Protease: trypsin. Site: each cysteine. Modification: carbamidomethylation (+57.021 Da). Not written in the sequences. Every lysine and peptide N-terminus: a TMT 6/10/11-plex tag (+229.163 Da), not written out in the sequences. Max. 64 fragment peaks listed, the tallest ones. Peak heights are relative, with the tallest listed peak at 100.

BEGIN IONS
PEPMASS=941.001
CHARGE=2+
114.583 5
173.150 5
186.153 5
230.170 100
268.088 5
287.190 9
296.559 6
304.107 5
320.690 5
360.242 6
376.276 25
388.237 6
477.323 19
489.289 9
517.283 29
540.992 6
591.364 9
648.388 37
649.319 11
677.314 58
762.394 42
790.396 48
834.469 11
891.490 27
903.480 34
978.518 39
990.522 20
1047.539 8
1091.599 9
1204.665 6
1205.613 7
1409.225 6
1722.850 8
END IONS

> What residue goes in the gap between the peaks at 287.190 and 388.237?
The two peaks differ by 101.047; this matches threonine (T), residue mass 101.048.

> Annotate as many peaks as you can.
m/z 376.276: y1
m/z 477.323: y2
m/z 591.364: y3
m/z 648.388: y4
m/z 834.469: y5
m/z 891.490: y6
m/z 978.518: y7
m/z 1091.599: y8
m/z 287.190: b1
m/z 388.237: b2
m/z 517.283: b3
m/z 677.314: b4
m/z 790.396: b5
m/z 903.480: b6
m/z 990.522: b7
m/z 1047.539: b8
m/z 360.242: a2
m/z 489.289: a3
m/z 649.319: a4
m/z 230.170: tag ion

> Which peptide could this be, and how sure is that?
GTECLISGWGNTK [0.99]

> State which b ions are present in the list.
b1, b2, b3, b4, b5, b6, b7 and b8.

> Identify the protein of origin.
Trypsin (P00761, Sus scrofa), residues 121 to 133.

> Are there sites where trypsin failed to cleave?
None were missed.

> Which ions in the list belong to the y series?
y1, y2, y3, y4, y5, y6, y7 and y8.